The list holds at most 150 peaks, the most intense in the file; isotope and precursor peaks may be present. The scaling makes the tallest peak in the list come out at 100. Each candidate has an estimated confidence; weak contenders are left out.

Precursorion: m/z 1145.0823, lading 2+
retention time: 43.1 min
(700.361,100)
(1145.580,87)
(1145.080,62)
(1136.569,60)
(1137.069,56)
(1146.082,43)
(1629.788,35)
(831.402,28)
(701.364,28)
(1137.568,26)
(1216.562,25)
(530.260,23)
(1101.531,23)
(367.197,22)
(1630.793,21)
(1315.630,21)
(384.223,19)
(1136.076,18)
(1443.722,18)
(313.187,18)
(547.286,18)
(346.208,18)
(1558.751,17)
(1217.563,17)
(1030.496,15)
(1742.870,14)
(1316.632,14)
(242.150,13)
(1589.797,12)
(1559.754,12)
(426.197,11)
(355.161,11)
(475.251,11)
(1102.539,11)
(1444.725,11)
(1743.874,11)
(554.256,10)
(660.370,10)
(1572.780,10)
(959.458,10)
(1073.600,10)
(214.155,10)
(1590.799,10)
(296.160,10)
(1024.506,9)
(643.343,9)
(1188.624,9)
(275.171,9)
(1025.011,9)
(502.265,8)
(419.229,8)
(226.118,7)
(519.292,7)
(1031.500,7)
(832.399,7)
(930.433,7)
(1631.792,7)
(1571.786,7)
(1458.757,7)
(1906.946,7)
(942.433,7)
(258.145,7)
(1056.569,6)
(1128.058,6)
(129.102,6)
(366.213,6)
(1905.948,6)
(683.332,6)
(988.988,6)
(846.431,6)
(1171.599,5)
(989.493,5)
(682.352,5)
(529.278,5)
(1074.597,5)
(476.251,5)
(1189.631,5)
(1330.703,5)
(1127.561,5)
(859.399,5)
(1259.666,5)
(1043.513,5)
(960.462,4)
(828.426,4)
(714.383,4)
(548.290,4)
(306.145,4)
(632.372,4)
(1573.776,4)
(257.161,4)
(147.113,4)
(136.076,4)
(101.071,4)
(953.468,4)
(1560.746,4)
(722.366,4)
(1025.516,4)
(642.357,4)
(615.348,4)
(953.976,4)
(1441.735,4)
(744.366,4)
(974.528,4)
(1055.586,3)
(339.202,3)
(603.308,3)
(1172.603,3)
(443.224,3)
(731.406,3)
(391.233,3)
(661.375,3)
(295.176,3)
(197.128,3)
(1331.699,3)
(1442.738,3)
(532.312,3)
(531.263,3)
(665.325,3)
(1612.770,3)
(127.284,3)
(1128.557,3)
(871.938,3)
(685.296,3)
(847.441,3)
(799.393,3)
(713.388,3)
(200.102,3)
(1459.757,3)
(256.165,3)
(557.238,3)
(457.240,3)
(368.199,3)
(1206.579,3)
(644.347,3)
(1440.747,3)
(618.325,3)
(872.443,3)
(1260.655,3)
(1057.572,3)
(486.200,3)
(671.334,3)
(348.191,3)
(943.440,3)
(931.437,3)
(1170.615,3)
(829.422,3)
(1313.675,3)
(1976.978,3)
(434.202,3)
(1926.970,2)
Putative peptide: QLAAYIADKVDAAQMPQEAQK
Confidence: high
Modifications: none | Chemical formula: C99H161N27O33S | Monoisotopic mass: 2288.1471 Da | Intensity explained: 93% | Backbone bonds with an ion: 19 of 20 | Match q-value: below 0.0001 | Neutral mass: 2288.150 Da
Assigned peaks:
| m/z | ion |
|---|---|
| 700.361 | y_6 |
| 1145.580 | precursor++ 13C |
| 1145.080 | precursor++ |
| 1136.569 | precursor-NH3++ |
| 1137.069 | precursor-NH3++ 13C |
| 1146.082 | precursor++ 13C2 |
| 1629.788 | y_15 |
| 831.402 | y_7 |
| 701.364 | y_6 13C |
| 1137.568 | precursor-NH3++ 13C2 |
| 1216.562 | y_11 |
| 530.260 | b_5-NH3 |
| 1101.531 | y_10 |
| 367.197 | b_4-NH3 |
| 1630.793 | y_15 13C |
| 1315.630 | y_12 |
| 384.223 | b_4 |
| 1136.076 | precursor-H2O++ |
| 1443.722 | y_13 |
| 313.187 | b_3 |
| 547.286 | b_5 |
| 346.208 | y_3 |
| 1558.751 | y_14 |
| 1217.563 | y_11 13C |
| 1030.496 | y_9 |
| 1742.870 | y_16 |
| 1316.632 | y_12 13C |
| 242.150 | b_2 |
| 1589.797 | b_15 |
| 1559.754 | y_14 13C |
| 426.197 | int(PQEA) |
| 355.161 | int(PQE) |
| 475.251 | y_4 |
| 1102.539 | y_10 13C |
| 1444.725 | y_13 13C |
| 1743.874 | y_16 13C |
| 554.256 | int(PQEAQ) |
| 660.370 | b_6 |
| 1572.780 | b_15-NH3 |
| 959.458 | y_8 |
| 1073.600 | b_10 |
| 214.155 | a_2 |
| 1590.799 | b_15 13C |
| 296.160 | b_3-NH3 |
| 1024.506 | y_19++ |
| 643.343 | b_6-NH3 |
| 1188.624 | b_11 |
| 275.171 | y_2 |
| 1025.011 | y_19++ 13C |
| 419.229 | int(LAAY) |
| 226.118 | int(PQ) |
| 519.292 | a_5 |
| 1031.500 | y_9 13C |
| 832.399 | y_7 13C |
| 1631.792 | y_15 13C2 |
| 1571.786 | b_15-H2O |
| 1458.757 | b_14 |
| 1906.946 | y_17 13C |
| 942.433 | y_8-NH3 |
| 258.145 | y_2-NH3 |
| 1056.569 | b_10-NH3 |
| 129.102 | y_1-H2O |
| 366.213 | b_4-H2O |
| 1905.948 | y_17 |
| 683.332 | y_6-NH3 |
| 988.988 | y_18++ |
| 846.431 | b_8 |
| 1171.599 | b_11-NH3 |
| 989.493 | y_18++ 13C |
| 682.352 | y_6-H2O |
| 529.278 | b_5-H2O |
| 1074.597 | b_10 13C |
| 476.251 | y_4 13C |
| 1189.631 | b_11 13C |
| 1330.703 | b_13 |
| 1259.666 | b_12 |
| 960.462 | y_8 13C |
| 828.426 | b_8-H2O |
| 714.383 | b_7-NH3 |
| 548.290 | b_5 13C |
| 306.145 | int(AAY) |
| 632.372 | a_6 |
| 1573.776 | b_15-NH3 13C |
| 257.161 | y_2-H2O |
| 147.113 | y_1 |
| 136.076 | immonium Y |
| 101.071 | a_1 |
| 953.468 | y_17++ |
| 1560.746 | y_14 13C2 |
| 722.366 | y_13++ |
| 1025.516 | y_19++ 13C2 |
| 642.357 | b_6-H2O |
| 953.976 | y_17++ 13C |
| 1441.735 | b_14-NH3 |
| 974.528 | b_9 |
| 1055.586 | b_10-H2O |
| 603.308 | y_5 |
| 1172.603 | b_11-NH3 13C |
| 731.406 | b_7 |
| 661.375 | b_6 13C |
| 295.176 | b_3-H2O |
| 1331.699 | b_13 13C |
| 1442.738 | b_14-NH3 13C |
| 531.263 | b_5-NH3 13C |
| 1612.770 | y_15-NH3 |
| 871.938 | y_16++ |
| 847.441 | b_8 13C |
| 200.102 | int(AQ) |
| 1459.757 | b_14 13C |
| 256.165 | int(LAA) |
| 457.240 | y_4-H2O |
| 368.199 | b_4-NH3 13C |
| 644.347 | b_6-NH3 13C |
| 1440.747 | b_14-H2O |
| 872.443 | y_16++ 13C |
| 1057.572 | b_10-NH3 13C |
| 486.200 | int(MPQE) |
| 348.191 | int(AYI) |
| 943.440 | y_8-NH3 13C |
| 1170.615 | b_11-H2O |
| 1313.675 | b_13-NH3 |
| 1976.978 | y_18 |

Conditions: The sample was taken from Homo sapiens. Experimental condition: material: right atrium biopsy; clinical group: mitral valve regurgitation; fraction: 5. Digestion was done with trypsin. Instrument: Q Exactive (fragmentation by HCD).